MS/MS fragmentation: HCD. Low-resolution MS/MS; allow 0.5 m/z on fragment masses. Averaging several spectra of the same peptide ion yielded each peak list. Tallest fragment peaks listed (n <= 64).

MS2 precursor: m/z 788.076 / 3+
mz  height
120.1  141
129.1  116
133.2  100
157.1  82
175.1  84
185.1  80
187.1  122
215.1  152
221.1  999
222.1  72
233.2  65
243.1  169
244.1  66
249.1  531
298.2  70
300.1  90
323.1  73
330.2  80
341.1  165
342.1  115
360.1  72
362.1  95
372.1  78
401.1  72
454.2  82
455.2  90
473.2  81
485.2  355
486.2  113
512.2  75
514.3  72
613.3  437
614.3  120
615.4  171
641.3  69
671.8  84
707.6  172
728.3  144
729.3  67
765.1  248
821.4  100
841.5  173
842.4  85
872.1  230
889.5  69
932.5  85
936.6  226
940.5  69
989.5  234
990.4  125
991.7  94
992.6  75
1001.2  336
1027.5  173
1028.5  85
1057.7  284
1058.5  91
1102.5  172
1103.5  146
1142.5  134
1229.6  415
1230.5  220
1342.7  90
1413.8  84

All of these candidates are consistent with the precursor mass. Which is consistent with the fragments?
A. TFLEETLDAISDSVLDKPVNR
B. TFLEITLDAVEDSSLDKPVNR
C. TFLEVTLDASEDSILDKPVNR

Option A. Counting the matched b and y ions gives 24 for A, 12 for B and 12 for C.

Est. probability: 99%
Marked peaks: y1 = 175.1 | y4 = 485.2 | y4^2 = 243.1 | y5 = 613.3 | y6 = 728.3 | y7 = 841.5 | y8 = 940.5 | y9 = 1027.5 | y9^2 = 514.3 | y10 = 1142.5 | y11 = 1229.6 | y11^2 = 615.4 | y12 = 1342.7 | y12^2 = 671.8 | y13 = 1413.8 | y13^2 = 707.6 | y14^2 = 765.1 | y15^2 = 821.4 | y16^2 = 872.1 | y17^2 = 936.6 | y18^2 = 1001.2 | y19^2 = 1057.7 | b2 = 249.1 | b3 = 362.1 | y1-18 = 157.1 | b4-18 = 473.2 | a2 = 221.1 | Imm-F = 120.1 | y4 13C = 486.2 | y5 13C = 614.3 | y6 13C = 729.3 | y7 13C = 842.4 | y9 13C = 1028.5 | y11 13C = 1230.5